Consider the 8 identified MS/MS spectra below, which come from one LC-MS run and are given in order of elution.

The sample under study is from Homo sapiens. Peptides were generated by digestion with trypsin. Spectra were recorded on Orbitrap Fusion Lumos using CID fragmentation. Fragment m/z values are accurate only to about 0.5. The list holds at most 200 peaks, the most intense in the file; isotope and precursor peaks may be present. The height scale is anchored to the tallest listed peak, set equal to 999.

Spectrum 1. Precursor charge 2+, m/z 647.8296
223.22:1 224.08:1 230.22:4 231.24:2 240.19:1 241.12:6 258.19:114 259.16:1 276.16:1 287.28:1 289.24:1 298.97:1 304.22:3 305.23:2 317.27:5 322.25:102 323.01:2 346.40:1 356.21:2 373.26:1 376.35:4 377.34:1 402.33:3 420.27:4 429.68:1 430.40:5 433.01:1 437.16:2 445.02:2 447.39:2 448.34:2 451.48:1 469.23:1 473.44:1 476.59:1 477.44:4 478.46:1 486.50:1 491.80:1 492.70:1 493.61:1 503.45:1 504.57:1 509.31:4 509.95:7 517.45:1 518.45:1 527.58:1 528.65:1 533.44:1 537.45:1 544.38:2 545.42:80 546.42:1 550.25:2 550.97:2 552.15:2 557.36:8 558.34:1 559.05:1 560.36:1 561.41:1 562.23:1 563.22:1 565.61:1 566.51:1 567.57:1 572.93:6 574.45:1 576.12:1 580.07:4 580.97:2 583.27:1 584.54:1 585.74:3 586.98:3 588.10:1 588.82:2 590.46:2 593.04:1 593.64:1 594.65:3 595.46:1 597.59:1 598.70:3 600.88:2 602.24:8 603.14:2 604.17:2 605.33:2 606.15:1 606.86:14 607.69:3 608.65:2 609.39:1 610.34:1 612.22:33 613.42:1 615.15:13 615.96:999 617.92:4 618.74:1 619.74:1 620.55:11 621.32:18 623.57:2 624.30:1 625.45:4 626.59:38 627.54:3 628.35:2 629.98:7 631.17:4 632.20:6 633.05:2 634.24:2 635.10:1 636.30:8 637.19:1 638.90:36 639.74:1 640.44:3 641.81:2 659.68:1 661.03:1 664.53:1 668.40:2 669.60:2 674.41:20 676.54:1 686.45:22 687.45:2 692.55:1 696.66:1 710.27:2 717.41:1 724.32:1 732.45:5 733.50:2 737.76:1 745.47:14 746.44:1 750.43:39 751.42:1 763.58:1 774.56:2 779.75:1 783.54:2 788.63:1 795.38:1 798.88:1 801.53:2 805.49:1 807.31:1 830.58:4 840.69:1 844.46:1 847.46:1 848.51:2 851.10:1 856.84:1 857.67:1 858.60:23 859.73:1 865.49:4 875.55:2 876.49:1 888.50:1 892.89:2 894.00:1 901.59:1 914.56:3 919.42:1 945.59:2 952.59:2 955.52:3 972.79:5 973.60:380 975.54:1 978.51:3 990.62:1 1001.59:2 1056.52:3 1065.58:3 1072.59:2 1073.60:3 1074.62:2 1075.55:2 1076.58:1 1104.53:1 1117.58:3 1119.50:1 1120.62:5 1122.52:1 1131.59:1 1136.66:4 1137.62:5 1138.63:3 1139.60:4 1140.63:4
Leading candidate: (+229.16)-SLDEAIDM(+15.99)R [99%]
Chemical formula: C50[13C]4H92N13[15N]O20S | Mass error: +0.7 ppm | Cleavages seen: 4 of 8 | Protein match: E3 ubiquitin-protein ligase MSL2 (MSL2, Q9HCI7)
Matched peaks: y2 = 322.25, y6 = 750.43, b3 = 545.42, b4 = 674.41, b6 = 858.60, b7 = 973.60, p-H2O^2 = 638.90, b3 13C = 546.42, y6 13C = 751.42, b6 13C = 859.73

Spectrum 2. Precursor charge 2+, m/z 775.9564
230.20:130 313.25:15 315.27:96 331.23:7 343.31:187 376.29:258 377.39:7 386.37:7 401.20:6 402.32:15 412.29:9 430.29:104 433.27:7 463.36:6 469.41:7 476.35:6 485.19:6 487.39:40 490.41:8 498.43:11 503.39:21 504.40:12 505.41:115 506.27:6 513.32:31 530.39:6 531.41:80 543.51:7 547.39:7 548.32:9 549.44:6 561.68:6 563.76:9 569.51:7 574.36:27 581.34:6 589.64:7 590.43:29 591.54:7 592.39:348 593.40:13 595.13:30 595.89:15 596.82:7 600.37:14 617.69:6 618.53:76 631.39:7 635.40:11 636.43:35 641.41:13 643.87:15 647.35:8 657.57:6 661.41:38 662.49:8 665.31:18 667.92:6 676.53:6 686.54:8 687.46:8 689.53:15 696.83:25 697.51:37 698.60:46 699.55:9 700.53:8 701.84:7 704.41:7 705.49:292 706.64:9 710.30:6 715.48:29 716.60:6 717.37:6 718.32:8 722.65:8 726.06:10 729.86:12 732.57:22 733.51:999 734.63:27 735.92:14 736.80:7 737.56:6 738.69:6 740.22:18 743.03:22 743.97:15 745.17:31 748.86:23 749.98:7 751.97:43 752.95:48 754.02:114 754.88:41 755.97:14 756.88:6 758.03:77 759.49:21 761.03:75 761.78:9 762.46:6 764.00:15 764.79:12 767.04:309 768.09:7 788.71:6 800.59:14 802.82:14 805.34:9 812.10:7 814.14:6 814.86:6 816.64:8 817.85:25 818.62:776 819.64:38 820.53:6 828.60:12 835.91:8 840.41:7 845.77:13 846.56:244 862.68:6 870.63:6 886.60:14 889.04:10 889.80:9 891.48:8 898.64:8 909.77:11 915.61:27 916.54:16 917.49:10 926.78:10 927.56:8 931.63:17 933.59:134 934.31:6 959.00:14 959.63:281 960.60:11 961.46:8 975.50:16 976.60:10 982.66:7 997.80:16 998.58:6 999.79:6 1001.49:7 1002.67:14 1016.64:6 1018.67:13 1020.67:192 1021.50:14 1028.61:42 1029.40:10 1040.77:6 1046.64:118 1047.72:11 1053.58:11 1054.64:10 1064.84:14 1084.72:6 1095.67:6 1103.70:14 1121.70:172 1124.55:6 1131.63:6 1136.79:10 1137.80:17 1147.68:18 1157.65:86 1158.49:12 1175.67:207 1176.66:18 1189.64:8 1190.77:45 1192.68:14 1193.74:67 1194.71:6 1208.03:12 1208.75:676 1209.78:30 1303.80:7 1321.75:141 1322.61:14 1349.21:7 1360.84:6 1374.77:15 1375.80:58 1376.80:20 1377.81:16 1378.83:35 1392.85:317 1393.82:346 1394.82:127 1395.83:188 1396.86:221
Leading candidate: (+229.16)-ISTSDILSEK(+229.16) [99%]
Chemical formula: C62[13C]8H121N13[15N]2O23 | Mass error: +0.9 ppm | Cleavages seen: 9 of 9 | Protein match: Zinc finger C3H1 domain-containing protein (ZFC3H1, O60293)
Matched peaks: y1 = 376.29, y2 = 505.41, y3 = 592.39, y4 = 705.49, y5 = 818.62, y6 = 933.59, y7 = 1020.67, y8 = 1121.70, y9 = 1208.75, b1 = 343.31, b2 = 430.29, b3 = 531.41, b4 = 618.53, b5 = 733.51, b6 = 846.56, b7 = 959.63, b8 = 1046.64, b9 = 1175.67, y2-H2O = 487.39, y3-H2O = 574.36, y6-H2O = 915.61, y9-H2O = 1190.77, b3-H2O = 513.32, b5-H2O = 715.48, b8-H2O = 1028.61, b9-H2O = 1157.65, a1 = 315.27, a3 = 503.39, a4 = 590.43, p-H2O^2 = 767.04, y1 13C = 377.39, y2 13C = 506.27, y3 13C = 593.40, y4 13C = 706.64, b5-H2O 13C = 716.60, b5 13C = 734.63, y5 13C = 819.64, y6-H2O 13C = 916.54, b7 13C = 960.60, y7 13C = 1021.50, b8 13C = 1047.72, b9-H2O 13C = 1158.49, b9 13C = 1176.66, y9 13C = 1209.78

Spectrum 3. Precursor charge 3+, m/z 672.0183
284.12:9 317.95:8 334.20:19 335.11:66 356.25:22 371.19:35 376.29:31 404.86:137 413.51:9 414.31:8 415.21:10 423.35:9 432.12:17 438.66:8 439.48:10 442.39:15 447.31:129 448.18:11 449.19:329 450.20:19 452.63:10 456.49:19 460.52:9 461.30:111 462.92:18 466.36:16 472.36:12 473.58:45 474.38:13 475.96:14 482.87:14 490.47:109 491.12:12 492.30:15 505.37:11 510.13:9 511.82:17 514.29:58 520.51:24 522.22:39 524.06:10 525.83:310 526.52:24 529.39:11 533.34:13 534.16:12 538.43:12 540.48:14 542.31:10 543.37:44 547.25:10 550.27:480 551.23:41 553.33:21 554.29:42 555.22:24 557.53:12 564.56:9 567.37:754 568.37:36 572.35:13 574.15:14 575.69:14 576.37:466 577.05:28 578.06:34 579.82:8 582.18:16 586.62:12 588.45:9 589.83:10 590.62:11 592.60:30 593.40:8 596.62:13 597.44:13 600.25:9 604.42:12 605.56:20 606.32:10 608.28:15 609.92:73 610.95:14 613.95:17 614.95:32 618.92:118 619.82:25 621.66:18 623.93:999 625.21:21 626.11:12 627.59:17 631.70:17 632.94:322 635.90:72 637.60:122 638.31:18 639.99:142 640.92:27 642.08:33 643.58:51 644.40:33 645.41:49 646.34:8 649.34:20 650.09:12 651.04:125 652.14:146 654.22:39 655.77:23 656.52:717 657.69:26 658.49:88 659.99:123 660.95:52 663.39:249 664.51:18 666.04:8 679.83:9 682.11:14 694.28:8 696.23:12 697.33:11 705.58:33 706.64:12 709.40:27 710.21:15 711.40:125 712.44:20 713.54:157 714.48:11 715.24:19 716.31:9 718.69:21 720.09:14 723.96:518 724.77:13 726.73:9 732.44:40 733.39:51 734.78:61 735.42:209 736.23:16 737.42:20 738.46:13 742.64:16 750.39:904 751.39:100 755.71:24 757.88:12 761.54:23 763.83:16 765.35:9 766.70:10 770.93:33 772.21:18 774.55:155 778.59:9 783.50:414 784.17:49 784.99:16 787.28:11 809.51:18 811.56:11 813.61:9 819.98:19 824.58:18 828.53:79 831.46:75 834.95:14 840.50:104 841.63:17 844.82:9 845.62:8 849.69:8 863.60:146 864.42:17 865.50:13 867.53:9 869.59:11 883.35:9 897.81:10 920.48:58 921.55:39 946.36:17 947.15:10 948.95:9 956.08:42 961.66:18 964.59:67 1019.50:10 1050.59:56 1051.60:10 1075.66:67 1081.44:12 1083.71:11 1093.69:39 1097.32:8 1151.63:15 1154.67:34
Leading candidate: (+229.16)-HVMNPLETLSITNC(+57.02)R [99%]
Chemical formula: C82[13C]4H145N24[15N]O26S2 | Mass error: -0.4 ppm | Cleavages seen: 12 of 14 | Protein match: Melanoma antigen preferentially expressed in tumors (PRAME, P78395)
Matched peaks: y2 = 335.11, y3 = 449.19, y4 = 550.27, y5 = 663.39, y6 = 750.39, y7 = 863.60, y8 = 964.59, y9 = 1093.69, y11^2 = 652.14, y12^2 = 709.40, b4 = 711.40, b5^2 = 404.86, b6^2 = 461.30, b7 = 1050.59, b7^2 = 525.83, b8^2 = 576.37, b9^2 = 632.94, b12^2 = 783.50, b13^2 = 840.50, b14^2 = 920.48, b8-H2O^2 = 567.37, b9-H2O^2 = 623.93, b11-H2O^2 = 723.96, b12-H2O^2 = 774.55, y3 13C = 450.20, y4 13C = 551.23, y5 13C = 664.51, b4 13C = 712.44, y6 13C = 751.39, y7 13C = 864.42, b7 13C = 1051.60

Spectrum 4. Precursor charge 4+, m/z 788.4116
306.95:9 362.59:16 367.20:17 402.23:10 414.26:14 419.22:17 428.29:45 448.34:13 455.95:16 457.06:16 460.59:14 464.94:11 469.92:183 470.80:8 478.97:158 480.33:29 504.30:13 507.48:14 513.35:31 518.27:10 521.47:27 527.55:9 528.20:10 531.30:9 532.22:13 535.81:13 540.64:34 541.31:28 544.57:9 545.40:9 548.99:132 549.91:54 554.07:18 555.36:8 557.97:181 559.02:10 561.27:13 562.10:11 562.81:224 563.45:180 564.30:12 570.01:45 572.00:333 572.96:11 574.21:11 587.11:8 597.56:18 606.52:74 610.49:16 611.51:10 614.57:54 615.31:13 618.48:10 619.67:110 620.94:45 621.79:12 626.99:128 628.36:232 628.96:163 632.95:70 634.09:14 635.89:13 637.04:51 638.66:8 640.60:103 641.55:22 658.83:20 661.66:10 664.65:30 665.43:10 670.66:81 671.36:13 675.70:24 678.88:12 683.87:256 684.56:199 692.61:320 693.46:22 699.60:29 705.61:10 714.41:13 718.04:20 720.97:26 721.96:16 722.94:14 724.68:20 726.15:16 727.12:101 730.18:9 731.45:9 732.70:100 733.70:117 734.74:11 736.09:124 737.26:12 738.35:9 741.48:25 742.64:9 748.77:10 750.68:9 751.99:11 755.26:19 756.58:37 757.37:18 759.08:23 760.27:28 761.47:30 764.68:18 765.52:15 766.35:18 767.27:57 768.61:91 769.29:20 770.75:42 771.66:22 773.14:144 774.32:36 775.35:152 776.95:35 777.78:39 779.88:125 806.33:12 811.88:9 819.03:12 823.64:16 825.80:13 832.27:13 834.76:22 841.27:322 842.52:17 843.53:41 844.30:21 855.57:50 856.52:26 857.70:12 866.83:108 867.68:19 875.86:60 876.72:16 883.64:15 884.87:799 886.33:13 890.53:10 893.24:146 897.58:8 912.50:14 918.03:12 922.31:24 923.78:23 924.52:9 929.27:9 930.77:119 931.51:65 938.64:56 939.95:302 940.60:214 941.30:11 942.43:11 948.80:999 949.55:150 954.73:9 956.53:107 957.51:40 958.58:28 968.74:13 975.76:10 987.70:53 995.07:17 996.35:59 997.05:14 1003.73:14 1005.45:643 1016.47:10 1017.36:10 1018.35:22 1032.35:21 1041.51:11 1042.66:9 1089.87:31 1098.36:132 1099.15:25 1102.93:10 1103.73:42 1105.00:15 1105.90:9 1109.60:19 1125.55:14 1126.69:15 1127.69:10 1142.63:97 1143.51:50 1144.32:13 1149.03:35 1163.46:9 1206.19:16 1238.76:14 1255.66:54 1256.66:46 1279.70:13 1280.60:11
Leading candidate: (+229.16)-HLC(+57.02)TNTWIQSTNVPIDIEEERPIR [99%]
Chemical formula: C134[13C]4H221N38[15N]O43S | Mass error: +1.3 ppm | Cleavages seen: 11 of 23 | Protein match: Inositol 1,4,5-trisphosphate-gated calcium channel ITPR3 (ITPR3, Q14573)
Matched peaks: y4 = 541.31, y12^2 = 733.70, y14^2 = 841.27, y15^2 = 884.87, y16^2 = 948.80, y17^2 = 1005.45, y18^2 = 1098.36, y18^3 = 732.70, b2 = 480.33, b4 = 741.48, b5 = 855.57, b6 = 956.53, b6^2 = 478.97, b7 = 1142.63, b7^2 = 572.00, b8 = 1255.66, b8^2 = 628.36, b9^2 = 692.61, b10^2 = 736.09, b12^2 = 843.53, b13^2 = 893.24, y17^3 or y5 = 670.66, b4 13C = 742.64, b5 13C = 856.52, b6 13C = 957.51, b7 13C = 1143.51, b8 13C = 1256.66

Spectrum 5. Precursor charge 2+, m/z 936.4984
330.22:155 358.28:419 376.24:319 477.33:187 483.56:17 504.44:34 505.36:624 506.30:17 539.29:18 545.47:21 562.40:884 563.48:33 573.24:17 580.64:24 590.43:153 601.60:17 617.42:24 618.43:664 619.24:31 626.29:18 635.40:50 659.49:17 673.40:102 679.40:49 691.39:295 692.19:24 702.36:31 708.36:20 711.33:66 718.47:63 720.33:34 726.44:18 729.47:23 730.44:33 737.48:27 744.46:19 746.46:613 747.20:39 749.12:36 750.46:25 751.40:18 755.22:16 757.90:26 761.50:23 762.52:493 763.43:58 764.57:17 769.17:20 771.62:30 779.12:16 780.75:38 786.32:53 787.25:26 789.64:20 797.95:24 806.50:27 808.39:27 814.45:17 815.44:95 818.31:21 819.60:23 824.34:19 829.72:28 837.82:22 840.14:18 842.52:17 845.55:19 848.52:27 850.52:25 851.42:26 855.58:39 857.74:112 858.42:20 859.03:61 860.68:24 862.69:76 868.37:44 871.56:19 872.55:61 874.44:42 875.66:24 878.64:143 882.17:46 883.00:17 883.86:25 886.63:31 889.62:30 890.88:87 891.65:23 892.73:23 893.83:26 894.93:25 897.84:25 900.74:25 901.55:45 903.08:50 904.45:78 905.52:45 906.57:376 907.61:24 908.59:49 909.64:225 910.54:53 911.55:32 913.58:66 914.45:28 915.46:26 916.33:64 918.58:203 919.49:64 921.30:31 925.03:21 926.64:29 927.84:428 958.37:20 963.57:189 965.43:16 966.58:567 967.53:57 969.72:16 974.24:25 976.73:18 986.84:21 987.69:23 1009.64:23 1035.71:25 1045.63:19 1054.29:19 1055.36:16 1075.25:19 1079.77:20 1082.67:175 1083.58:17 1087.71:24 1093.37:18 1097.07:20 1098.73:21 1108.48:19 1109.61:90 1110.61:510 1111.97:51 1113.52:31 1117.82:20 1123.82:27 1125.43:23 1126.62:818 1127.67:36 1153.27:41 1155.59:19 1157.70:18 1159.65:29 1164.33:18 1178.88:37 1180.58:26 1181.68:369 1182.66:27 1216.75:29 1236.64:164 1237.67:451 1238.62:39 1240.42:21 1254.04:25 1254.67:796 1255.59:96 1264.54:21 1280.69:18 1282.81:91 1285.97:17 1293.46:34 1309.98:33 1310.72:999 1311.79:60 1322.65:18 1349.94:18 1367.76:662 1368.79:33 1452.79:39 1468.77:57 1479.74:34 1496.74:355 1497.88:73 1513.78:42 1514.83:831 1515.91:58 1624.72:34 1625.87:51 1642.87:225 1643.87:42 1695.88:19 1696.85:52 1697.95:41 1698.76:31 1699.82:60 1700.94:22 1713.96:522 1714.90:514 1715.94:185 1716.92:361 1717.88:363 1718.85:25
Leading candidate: (+229.16)-QFIQC(+57.02)GFAEWK(+229.16) [99%]
Chemical formula: C82[13C]8H132N18[15N]2O21S | Mass error: +0.9 ppm | Cleavages seen: 10 of 10 | Protein match: Centrosomal protein of 44 kDa (CEP44, Q9C0F1)
Matched peaks: y1 = 376.24, y2 = 562.40, y3 = 691.39, y4 = 762.52, y5 = 909.64, y6 = 966.58, y7 = 1126.62, y8 = 1254.67, y9 = 1367.76, y10 = 1514.83, b1 = 358.28, b2 = 505.36, b3 = 618.43, b4 = 746.46, b5 = 906.57, b6 = 963.57, b7 = 1110.61, b8 = 1181.68, b9 = 1310.72, b10 = 1496.74, y3-H2O = 673.40, y7-NH3 = 1109.61, y8-H2O = 1236.64, y8-NH3 = 1237.67, b4-NH3 = 729.47, b10-NH3 = 1479.74, a1 = 330.22, a2 = 477.33, a3 = 590.43, a4 = 718.47, a7 = 1082.67, p-H2O^2 = 927.84, b2 13C = 506.30, y2 13C = 563.48, b3 13C = 619.24, y3 13C = 692.19, y4 13C = 763.43, b5 13C = 907.61, y5 13C = 910.54, y6 13C = 967.53, y7 13C = 1127.67, b8 13C = 1182.66, y8-NH3 13C = 1238.62, y8 13C = 1255.59, b9 13C = 1311.79, y9 13C = 1368.79, y10 13C = 1515.91

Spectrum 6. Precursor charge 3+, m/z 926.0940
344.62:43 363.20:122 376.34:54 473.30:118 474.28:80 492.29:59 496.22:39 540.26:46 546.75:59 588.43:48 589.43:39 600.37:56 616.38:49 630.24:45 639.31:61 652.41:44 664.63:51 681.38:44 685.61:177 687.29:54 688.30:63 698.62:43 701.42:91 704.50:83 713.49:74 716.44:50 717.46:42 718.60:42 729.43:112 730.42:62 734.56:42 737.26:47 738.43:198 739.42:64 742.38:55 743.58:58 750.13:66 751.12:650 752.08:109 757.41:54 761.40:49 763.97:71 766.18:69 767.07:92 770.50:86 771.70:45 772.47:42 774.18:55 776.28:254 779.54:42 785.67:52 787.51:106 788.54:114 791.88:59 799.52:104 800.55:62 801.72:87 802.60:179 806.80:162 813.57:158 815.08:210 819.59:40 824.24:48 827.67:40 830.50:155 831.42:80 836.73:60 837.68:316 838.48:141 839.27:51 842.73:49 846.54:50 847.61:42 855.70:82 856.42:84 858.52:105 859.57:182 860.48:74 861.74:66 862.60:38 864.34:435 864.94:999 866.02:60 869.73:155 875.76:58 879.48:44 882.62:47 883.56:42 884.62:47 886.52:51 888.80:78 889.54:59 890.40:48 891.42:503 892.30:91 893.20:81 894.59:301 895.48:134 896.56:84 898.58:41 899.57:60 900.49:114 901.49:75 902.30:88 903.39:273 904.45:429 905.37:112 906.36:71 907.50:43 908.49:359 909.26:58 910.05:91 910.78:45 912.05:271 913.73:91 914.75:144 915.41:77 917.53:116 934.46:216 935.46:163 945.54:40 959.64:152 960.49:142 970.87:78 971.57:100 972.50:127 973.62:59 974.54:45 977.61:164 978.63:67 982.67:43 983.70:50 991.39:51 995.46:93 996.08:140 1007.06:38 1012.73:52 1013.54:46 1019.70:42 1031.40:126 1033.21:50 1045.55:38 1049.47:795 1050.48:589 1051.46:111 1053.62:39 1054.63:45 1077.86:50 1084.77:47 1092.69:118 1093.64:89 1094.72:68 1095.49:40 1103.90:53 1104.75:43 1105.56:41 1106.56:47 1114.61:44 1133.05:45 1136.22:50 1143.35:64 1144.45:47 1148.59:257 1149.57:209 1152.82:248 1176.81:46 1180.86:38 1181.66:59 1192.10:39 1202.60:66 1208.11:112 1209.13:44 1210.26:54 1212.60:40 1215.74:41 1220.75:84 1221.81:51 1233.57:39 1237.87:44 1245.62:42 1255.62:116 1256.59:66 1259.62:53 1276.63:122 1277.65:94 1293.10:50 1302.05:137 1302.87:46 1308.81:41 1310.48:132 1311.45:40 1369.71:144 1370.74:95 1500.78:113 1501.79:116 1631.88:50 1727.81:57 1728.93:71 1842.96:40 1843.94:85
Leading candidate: (+229.16)-AGEELTFDYNMQVDPVDMESTR [99%]
Chemical formula: C115[13C]4H183N28[15N]O43S2 | Mass error: +1.1 ppm | Cleavages seen: 15 of 21 | Protein match: Histone-lysine N-methyltransferase SUV39H1 (SUV39H1, O43463)
Matched peaks: y3 = 363.20, y4 = 492.29, y6 = 738.43, y7 = 837.68, y8 = 934.46, y9 = 1049.47, y10 = 1148.59, y11 = 1276.63, y12^2 = 704.50, y13^2 = 761.40, y15^2 = 900.49, b4 = 616.38, b5 = 729.43, b6 = 830.50, b7 = 977.61, b8 = 1092.69, b9 = 1255.62, b10 = 1369.71, b11 = 1500.78, b11^2 = 751.12, b12^2 = 815.08, b13 = 1727.81, b13^2 = 864.34, b14 = 1842.96, y15-H2O^2 = 891.42, b7-H2O = 959.64, b13-H2O^2 = 855.70, b5 13C = 730.42, y6 13C = 739.42, b6 13C = 831.42, y8 13C = 935.46, b7 13C = 978.63, y9 13C = 1050.48, b8 13C = 1093.64, y10 13C = 1149.57, b9 13C = 1256.59, y11 13C = 1277.65, b10 13C = 1370.74, b11 13C = 1501.79, b13 13C = 1728.93

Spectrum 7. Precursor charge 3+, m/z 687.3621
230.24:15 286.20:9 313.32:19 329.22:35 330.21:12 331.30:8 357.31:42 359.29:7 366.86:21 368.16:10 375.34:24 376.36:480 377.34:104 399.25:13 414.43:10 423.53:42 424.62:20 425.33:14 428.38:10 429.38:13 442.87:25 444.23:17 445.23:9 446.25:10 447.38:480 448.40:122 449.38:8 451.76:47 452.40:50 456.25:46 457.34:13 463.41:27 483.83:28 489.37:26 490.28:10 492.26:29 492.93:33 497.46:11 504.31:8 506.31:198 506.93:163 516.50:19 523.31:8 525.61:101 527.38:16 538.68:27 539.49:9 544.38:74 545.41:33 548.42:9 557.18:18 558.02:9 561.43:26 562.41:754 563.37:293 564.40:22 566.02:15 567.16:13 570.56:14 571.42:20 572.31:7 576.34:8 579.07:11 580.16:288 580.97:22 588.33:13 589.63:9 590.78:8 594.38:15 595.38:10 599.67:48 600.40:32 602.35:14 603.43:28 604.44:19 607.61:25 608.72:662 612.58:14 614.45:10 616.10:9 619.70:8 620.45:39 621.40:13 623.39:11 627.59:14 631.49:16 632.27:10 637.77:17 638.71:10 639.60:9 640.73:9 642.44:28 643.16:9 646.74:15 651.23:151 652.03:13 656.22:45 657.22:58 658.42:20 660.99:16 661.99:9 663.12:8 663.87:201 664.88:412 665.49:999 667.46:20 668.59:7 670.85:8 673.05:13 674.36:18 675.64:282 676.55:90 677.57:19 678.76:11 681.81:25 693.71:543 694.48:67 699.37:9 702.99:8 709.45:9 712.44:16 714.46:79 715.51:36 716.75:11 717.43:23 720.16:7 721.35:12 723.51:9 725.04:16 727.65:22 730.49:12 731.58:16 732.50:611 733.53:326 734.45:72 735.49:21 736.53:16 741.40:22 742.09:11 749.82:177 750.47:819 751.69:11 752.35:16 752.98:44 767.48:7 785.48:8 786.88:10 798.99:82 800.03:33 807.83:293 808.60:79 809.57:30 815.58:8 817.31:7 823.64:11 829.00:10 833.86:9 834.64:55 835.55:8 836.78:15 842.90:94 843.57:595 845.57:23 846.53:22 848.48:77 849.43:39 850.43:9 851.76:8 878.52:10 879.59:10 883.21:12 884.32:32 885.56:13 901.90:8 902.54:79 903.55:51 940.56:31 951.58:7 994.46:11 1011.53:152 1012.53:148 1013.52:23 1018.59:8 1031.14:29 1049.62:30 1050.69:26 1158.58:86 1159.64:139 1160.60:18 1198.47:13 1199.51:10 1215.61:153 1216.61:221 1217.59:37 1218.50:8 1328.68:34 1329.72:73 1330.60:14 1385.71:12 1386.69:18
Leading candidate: (+229.16)-C(+57.02)VMNNYFGIGLDAK(+229.16) [99%]
Chemical formula: C86[13C]8H148N20[15N]2O25S2 | Mass error: +0.4 ppm | Cleavages seen: 12 of 13
Matched peaks: y1 = 376.36, y2 = 447.38, y3 = 562.41, y4 = 675.64, y5 = 732.50, y6 = 845.57, y7 = 902.54, y7^2 = 451.76, y8 = 1049.62, y8^2 = 525.61, y10^2 = 663.87, b2 = 489.37, b3 = 620.45, b5 = 848.48, b6 = 1011.53, b6^2 = 506.31, b7 = 1158.58, b7^2 = 580.16, b8 = 1215.61, b8^2 = 608.72, b9 = 1328.68, b9^2 = 664.88, b10^2 = 693.71, b11^2 = 749.82, b12^2 = 807.83, b13^2 = 842.90, y3-H2O = 544.38, y5-H2O = 714.46, b4-NH3 = 717.43, y1 13C = 377.34, y2 13C = 448.40, b2 13C = 490.28, y3 13C = 563.37, b3 13C = 621.40, y4 13C = 676.55, y5 13C = 733.53, b5 13C = 849.43, y7 13C = 903.55

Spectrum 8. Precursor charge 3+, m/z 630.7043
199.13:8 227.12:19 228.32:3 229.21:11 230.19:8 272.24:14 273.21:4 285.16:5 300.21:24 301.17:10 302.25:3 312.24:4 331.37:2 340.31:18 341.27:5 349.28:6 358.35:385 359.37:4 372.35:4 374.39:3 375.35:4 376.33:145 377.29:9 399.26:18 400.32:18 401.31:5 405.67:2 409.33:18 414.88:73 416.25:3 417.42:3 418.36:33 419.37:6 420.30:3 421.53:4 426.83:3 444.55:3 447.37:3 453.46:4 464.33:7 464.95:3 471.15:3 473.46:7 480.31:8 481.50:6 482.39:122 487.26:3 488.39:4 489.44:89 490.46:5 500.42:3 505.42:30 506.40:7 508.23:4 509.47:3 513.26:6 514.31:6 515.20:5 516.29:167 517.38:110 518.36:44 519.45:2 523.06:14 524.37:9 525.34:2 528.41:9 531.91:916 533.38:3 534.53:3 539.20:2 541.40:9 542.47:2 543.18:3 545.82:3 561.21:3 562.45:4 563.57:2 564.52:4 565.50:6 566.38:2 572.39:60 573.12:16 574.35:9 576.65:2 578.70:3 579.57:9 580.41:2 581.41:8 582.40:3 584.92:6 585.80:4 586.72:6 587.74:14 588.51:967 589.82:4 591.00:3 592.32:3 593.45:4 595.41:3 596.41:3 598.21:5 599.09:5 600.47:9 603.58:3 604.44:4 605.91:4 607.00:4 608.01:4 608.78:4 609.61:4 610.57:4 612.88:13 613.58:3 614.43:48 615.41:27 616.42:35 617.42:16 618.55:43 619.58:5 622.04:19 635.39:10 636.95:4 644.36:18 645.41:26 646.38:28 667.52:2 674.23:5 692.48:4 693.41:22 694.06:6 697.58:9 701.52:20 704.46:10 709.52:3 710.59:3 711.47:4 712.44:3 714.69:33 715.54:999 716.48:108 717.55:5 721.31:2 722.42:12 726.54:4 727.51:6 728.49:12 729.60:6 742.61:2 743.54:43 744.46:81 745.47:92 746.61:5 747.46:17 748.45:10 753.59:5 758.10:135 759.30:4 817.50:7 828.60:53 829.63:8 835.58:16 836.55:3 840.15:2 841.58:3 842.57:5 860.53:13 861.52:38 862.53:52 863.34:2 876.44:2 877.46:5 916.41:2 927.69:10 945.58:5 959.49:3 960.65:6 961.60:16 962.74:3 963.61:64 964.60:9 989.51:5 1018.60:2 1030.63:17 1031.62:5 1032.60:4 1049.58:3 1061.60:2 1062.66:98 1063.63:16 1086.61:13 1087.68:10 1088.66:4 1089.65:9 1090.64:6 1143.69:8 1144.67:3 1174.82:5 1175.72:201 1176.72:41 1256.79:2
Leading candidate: (+229.16)-EFESLQVLPEIK(+229.16) [99%]
Chemical formula: C82[13C]8H146N16[15N]2O25 | Mass error: -0.3 ppm | Cleavages seen: 7 of 11 | Protein match: Chromodomain-helicase-DNA-binding protein 6 (CHD6, Q8TD26)
Matched peaks: y1 = 376.33, y2 = 489.44, y3 = 618.55, y4 = 715.54, y5 = 828.60, y5^2 = 414.88, b5^2 = 418.36, b6 = 963.61, b6^2 = 482.39, b7 = 1062.66, b7^2 = 531.91, b8 = 1175.72, b8^2 = 588.51, b11^2 = 758.10, y1-H2O or y4^2 = 358.35, y1 13C = 377.29, y2 13C = 490.46, y3 13C = 619.58, y4 13C = 716.48, y5 13C = 829.63, b6 13C = 964.60, b7 13C = 1063.63, b8 13C = 1176.72